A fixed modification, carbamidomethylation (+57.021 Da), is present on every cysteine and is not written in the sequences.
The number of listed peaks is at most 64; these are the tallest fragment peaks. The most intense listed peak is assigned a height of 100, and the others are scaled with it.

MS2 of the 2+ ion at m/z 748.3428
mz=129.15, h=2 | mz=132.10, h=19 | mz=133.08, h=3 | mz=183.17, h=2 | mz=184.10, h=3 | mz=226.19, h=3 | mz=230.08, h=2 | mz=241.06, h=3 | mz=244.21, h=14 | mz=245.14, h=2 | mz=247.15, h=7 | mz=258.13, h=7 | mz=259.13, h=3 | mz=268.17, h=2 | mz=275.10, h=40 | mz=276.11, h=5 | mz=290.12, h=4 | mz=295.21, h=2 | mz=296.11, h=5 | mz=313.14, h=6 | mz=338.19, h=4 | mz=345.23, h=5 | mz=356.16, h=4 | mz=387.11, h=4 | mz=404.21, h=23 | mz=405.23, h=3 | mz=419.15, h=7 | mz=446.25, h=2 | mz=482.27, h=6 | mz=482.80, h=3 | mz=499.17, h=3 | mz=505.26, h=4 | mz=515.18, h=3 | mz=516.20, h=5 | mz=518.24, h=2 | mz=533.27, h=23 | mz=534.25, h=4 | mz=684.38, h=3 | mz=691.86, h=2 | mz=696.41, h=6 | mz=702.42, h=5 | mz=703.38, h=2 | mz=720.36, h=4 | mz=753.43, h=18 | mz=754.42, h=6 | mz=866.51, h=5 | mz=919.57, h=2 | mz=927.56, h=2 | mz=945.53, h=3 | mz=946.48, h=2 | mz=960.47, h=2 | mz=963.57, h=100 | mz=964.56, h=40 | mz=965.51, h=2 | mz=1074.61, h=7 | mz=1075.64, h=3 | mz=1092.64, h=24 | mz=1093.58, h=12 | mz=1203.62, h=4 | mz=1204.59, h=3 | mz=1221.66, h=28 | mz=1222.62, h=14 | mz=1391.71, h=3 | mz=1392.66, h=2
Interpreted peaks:
244.21	y2
345.23	y3
446.25	y4
696.41	y6
753.43	y7
866.51	y8
963.57	y9
482.27	y9++
1092.64	y10
1221.66	y11
275.10	b2
404.21	b3
129.15	y1-H2O
226.19	y2-H2O
1074.61	y10-H2O
1203.62	y11-H2O
258.13	b2-NH3
387.11	b3-NH3
515.18	b4-H2O
516.20	b4-NH3
247.15	a2
505.26	a4
533.27	b4 or y5
405.23	b3 M+1
754.42	y7 M+1
964.56	y9 M+1
1093.58	y10 M+1
1222.62	y11 M+1
Possible peptides: {"NCEEPLGYSTTPK": "99%"}
Modified residues: only the fixed ones; Chemical formula: C63H98N16O24S; Monoisotopic mass: 1494.6661 Da; Precursor mass error: +3.3 ppm; Share of listed intensity explained: 77%; Protein: protein-synthesizing GTPase (Nmar_0072, A9A111); Residues: 72-84; Precursor neutral mass: 1494.671 Da

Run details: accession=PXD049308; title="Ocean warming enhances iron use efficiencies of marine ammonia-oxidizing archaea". Organism(s): Nitrosopumilus maritimus SCM1. Digestion was done with trypsin. Recorded on Orbitrap Fusion. Fragment tolerance: 0.5 m/z.